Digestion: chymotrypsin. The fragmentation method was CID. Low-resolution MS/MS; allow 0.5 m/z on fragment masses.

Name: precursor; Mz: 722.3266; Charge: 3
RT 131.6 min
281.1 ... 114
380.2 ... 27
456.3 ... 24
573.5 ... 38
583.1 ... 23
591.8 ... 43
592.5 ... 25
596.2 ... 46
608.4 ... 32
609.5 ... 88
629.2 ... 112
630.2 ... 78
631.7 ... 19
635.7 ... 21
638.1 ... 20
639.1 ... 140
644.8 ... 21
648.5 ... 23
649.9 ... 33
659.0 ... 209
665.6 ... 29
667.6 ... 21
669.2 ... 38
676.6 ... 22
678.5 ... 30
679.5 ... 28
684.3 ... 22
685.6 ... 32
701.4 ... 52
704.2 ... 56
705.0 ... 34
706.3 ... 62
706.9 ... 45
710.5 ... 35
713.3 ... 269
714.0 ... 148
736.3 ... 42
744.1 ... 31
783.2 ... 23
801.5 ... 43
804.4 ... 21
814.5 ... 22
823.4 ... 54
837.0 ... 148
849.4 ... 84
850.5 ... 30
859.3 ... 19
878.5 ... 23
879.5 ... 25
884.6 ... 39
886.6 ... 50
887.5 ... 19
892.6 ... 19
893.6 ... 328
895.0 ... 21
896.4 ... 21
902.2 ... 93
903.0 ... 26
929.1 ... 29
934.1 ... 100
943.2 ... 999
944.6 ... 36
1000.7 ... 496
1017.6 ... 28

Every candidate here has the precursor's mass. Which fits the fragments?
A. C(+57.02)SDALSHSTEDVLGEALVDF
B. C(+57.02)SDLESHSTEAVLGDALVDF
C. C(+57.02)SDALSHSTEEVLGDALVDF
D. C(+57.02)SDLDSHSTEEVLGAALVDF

B, peptide C(+57.02)SDLESHSTEAVLGDALVDF. The number of matched b and y ions is 9 for A, 16 for B, 14 for C and 12 for D.

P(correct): 0.99
Marked peaks:
mz,ion
281.1,y2
380.2,y3
609.5,b11²⁺
659.0,b12²⁺
736.3,y7
837.0,b16²⁺
849.4,y8
850.5,y8 13C
893.6,b17²⁺
902.2,y17²⁺
934.1,b18-H2O²⁺
943.2,b18²⁺
1000.7,b19²⁺